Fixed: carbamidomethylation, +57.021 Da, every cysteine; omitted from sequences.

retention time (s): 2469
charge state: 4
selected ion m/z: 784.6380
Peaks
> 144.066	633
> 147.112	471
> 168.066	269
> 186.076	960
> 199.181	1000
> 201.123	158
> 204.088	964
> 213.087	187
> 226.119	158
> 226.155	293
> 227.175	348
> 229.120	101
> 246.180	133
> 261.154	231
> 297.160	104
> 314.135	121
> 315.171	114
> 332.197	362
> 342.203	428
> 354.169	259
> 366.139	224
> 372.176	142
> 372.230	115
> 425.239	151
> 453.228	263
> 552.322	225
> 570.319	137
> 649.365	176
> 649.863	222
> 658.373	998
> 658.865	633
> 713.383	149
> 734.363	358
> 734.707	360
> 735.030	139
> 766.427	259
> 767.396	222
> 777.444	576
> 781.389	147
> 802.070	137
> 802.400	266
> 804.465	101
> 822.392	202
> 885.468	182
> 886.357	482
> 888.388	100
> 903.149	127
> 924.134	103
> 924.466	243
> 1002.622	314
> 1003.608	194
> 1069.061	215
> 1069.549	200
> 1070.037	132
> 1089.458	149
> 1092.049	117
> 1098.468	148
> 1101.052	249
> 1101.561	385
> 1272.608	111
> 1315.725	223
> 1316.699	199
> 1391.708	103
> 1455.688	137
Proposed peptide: not identified
Precursor neutral mass: 3134.523 Da

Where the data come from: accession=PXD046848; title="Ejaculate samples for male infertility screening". The sample is from Homo sapiens. The study compares the proteome of whole ejaculate with the proteomes of seminal plasma and spermatozoa separated from the same ejaculate. The aim is to judge whether ejaculate can serve as a simple specimen for protein markers of male fertility. Semen came from three healthy normozoospermic fertile donors; each fraction was measured by label-free shotgun proteomics with technical replicate injections. Sample conditions: material: seminal plasma; clinical group: healthy normozoospermic fertile. Protease used: trypsin. The mass spectrometer used for acquisition was Q Exactive HF.